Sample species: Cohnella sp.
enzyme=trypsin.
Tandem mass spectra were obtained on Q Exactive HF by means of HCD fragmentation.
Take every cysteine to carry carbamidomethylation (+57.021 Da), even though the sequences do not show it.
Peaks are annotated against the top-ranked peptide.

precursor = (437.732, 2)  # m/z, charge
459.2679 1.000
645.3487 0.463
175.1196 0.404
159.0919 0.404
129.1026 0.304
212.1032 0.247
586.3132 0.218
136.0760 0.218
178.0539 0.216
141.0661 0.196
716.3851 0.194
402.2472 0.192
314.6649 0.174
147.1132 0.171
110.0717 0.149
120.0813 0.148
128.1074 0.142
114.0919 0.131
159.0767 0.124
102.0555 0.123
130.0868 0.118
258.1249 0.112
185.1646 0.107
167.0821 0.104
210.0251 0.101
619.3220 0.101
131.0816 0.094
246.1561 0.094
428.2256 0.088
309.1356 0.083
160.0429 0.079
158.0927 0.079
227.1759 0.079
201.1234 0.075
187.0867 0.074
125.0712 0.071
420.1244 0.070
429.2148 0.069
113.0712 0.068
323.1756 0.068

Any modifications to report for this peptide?
Nope.

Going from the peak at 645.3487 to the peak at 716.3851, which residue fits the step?
With a residue mass of 71.0371, alanine (A) matches the gap of 71.0364.

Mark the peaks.
175.12	y1 +R
402.25	y4 +GAV
459.27	y5 +G
645.35	y6 +W
323.18	y6²⁺
716.39	y7 +A
159.08	b2 +GT
158.09	y1-NH3
314.66	y6-NH3²⁺
141.07	b2-H2O
212.10	b3-H2O
131.08	a2
429.21	precursor-NH3²⁺
258.12	internal-AW
159.09	W immonium

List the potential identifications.
GTAWGGAVR
Assignment confidence: secure, 99%